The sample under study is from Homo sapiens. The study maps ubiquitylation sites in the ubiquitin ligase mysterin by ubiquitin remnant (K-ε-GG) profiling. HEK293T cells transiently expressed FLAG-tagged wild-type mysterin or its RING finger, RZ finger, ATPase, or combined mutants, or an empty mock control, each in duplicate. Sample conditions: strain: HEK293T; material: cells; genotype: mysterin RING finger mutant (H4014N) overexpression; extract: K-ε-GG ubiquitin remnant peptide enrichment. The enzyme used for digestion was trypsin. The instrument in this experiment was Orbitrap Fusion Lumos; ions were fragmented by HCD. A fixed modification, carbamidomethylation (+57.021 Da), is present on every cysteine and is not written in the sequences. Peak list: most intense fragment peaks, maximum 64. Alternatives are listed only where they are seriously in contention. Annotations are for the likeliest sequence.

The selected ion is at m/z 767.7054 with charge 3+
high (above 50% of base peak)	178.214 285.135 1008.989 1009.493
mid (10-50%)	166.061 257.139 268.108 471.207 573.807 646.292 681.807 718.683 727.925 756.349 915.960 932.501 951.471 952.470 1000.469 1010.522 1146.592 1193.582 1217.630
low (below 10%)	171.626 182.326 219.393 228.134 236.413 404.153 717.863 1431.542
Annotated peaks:
1146.592	y8
573.807	y8 2+
1217.630	y9
915.960	y14 2+
1008.989	y15 2+
718.683	y16 3+
285.135	b2
471.207	b3
1000.469	y15-NH3 2+
257.139	a2
1009.493	y15 2+ isotope
Proposed sequence: FHWEQDQIAHMK[+114.0429]NYIAR [0.90]
Mods: a diglycine remnant of ubiquitin on K12
Theoretical neutral mass: 2300.0909 Da
Cleavages seen: 5 of 16
Taxon: Homo sapiens
Precursor neutral mass: 2300.094 Da
Residues the ladder does not order: E4-I8, H10-R17